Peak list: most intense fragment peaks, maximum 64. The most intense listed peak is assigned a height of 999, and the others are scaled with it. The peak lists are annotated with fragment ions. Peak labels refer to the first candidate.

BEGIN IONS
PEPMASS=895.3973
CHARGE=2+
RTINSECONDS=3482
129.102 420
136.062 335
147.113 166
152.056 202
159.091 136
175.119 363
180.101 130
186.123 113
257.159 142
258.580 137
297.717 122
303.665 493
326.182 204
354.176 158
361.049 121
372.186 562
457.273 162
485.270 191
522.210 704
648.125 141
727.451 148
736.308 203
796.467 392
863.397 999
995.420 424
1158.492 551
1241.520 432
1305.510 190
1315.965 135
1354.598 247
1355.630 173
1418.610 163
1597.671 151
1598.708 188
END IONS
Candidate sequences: none found
Measured neutral mass: 1788.780 Da

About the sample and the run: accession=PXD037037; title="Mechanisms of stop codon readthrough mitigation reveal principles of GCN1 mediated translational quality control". Species listed for the study: Caenorhabditis elegans and Homo sapiens. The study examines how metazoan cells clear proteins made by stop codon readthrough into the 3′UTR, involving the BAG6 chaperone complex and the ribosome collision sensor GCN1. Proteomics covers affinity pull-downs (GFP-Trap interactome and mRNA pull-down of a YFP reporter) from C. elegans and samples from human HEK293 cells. Enzyme: trypsin. Fragmentation: HCD; instrument: Q Exactive HF.